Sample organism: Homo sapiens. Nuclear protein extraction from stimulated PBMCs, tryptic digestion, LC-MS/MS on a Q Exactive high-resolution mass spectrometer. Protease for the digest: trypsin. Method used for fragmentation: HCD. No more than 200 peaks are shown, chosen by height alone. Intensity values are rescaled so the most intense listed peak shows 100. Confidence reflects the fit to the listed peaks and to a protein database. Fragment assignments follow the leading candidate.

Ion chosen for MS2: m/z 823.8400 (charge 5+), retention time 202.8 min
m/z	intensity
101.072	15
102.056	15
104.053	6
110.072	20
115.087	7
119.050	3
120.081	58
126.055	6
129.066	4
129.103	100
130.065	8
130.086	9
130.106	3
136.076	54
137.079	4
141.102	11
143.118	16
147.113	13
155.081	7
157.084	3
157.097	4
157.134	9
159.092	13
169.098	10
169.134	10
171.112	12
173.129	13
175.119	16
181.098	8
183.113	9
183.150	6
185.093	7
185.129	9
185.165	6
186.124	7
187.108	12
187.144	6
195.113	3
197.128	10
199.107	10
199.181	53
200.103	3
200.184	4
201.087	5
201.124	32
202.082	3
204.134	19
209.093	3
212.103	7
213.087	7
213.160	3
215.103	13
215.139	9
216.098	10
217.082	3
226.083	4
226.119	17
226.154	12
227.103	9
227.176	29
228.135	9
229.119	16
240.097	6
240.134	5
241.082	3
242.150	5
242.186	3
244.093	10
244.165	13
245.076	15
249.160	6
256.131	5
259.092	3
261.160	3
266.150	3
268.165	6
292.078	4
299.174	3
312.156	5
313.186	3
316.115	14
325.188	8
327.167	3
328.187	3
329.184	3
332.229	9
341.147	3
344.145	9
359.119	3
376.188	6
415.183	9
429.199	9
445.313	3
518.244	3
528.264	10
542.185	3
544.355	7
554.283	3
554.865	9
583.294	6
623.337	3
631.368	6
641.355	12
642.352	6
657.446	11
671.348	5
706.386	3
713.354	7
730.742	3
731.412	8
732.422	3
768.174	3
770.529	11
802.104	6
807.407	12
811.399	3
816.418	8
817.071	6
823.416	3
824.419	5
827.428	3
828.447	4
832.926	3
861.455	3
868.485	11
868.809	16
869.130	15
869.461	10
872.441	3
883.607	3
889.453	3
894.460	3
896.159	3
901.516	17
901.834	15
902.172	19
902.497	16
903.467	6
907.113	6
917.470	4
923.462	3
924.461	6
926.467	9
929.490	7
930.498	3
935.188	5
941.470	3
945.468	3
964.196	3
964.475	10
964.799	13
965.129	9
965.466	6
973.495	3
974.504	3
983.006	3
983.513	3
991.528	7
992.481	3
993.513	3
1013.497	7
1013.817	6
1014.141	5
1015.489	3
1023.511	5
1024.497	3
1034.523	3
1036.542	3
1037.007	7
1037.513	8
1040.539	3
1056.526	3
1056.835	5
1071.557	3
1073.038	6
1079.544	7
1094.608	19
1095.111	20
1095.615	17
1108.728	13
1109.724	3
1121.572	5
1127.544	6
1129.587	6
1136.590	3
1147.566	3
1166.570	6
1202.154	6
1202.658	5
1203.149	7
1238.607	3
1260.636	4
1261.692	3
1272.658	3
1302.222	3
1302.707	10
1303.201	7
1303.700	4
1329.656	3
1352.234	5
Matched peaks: 147.113 = y1 +K, 204.134 = y2 +G, 332.229 = y3 +K, 445.313 = y4 +L, 1094.608 = y19++, 1202.154 = y21++ +SQ, 1302.222 = y23++ +SL, 901.516 = y24+++ +V, 227.176 = b2 +LI, 641.355 = b6, 868.485 = b8 +IN, 129.103 = y1-H2O, 130.086 = y1-NH3, 186.124 = y2-H2O, 187.108 = y2-NH3, 623.337 = b6-H2O, 199.181 = a2, 299.174 = int AIN, 316.115 = int DEA, 328.187 = int IVD, 329.184 = int LSQ, 344.145 = int VDE, 359.119 = int NED, 415.183 = int VDEA, 429.199 = int DEAI, 101.072 = imm Q, 102.056 = imm E, 104.053 = imm M, 120.081 = imm F, 130.106 = y1-H2O 13C, 200.184 = a2 13C, 642.352 = b6 13C, 1095.111 = y19++ 13C, 1095.615 = y19++ 13C2, 1202.658 = y21++ 13C, 1203.149 = y21++ 13C2
Matches:
* LIVDEAINEDNSVVSLSQPKMDELQLFRGDTVLLKGK isolated at M+1 | 0.65
* LIVDEAINEDN[+0.9840]SVVSLSQPKMDELQLFRGDTVLLKGK | 0.10
* LIVDEAINEDNSVVSLSQ[+0.9840]PKMDELQLFRGDTVLLKGK | 0.05
* LIVDEAIN[+0.9840]EDNSVVSLSQPKMDELQLFRGDTVLLKGK | 0.05
From protein: Transitional endoplasmic reticulum ATPase (VCP, P55072)
Protein positions: 26-62
Taxon: Homo sapiens
Precursor neutral mass: 4114.164 Da (M+1 peak)